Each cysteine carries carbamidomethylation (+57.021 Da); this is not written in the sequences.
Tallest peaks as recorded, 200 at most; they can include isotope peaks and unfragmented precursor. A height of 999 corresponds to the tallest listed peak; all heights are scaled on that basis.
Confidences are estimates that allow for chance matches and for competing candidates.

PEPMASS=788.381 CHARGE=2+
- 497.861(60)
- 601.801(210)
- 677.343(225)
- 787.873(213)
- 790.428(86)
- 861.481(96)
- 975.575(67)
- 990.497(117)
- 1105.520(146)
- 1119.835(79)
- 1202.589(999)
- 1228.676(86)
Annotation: 677.34: y6+, 790.43: y7+, 861.48: y8+, 990.50: y9+, 1105.52: y10+, 1202.59: y11+, 601.80: y11++
Rank 1: MEIPDEALGCGLTR[+14.0157]
Confidence: outside chance
Measured neutral mass: 1574.747 Da

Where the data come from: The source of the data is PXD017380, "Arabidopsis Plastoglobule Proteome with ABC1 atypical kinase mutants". Sample origin: Arabidopsis thaliana. Experimental condition: strain: Col-0; time: 2.5 weeks growth; medium: soil, 16 hour photoperiod. Digestion protease: trypsin. Instrument | Q Exactive.